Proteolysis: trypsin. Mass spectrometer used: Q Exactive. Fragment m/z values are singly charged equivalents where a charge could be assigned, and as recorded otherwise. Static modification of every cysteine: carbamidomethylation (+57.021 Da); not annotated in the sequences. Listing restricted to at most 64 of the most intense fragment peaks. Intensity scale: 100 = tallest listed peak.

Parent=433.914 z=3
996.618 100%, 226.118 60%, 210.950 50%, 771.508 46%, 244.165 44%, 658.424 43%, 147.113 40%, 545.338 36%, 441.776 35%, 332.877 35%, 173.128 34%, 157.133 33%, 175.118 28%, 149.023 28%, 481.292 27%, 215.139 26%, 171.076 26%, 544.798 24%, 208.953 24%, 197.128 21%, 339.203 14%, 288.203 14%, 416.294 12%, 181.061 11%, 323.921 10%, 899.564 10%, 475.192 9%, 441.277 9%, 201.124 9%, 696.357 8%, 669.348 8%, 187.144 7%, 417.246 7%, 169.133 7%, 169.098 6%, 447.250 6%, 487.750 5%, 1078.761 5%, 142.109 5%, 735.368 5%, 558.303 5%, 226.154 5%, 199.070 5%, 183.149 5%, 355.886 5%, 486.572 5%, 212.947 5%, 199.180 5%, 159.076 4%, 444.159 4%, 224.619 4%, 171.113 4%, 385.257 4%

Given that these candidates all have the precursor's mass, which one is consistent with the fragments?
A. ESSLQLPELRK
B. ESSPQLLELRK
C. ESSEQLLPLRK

The peptide is ESSPQLLELRK (B).

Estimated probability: 99%
Peak identities:
y8 996.618
y6 771.508
y5 658.424
y1 147.113
y4 545.338
y7-NH3++ 441.776
y8+++ 332.877
int PQL 339.203
y3 416.294
y7 899.564
y7-H2O++ 441.277
b2-H2O 199.070